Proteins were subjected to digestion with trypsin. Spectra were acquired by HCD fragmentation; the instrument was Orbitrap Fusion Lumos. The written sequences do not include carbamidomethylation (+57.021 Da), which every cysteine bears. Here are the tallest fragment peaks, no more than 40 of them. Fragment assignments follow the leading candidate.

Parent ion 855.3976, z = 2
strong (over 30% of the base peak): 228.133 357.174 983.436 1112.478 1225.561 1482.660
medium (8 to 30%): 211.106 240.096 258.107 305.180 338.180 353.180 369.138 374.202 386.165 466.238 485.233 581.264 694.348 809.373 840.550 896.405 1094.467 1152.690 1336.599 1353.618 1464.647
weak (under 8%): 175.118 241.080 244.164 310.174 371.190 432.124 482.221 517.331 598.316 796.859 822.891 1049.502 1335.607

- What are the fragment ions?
  - 175.118: y1 +R
- 338.180: y2 +Y
- 466.238: y3 +Q
- 581.264: y4 +D
- 694.348: y5 +L
- 809.373: y6 +D
- 896.405: y7 +S
- 983.436: y8 +S
- 1112.478: y9 +E
- 1225.561: y10 +L
- 1353.618: y11 +Q
- 1482.660: y12 +Q[+0.9840]
- 228.133: b2 +VQ
- 357.174: b3 +Q[+0.9840]
- 485.233: b4 +Q
- 598.316: b5 +L
- 1094.467: y9-H2O
- 1335.607: y11-H2O
- 1336.599: y11-NH3
- 1464.647: y12-H2O
- 796.859: y13-H2O++
- 211.106: b2-NH3
- 258.107: int QQ[+0.9840]
- 371.190: int Q[+0.9840]QL
- 386.165: int QQ[+0.9840]Q

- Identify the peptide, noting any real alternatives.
  VQQ[+0.9840]QLESSDLDQYR
Confidence: confident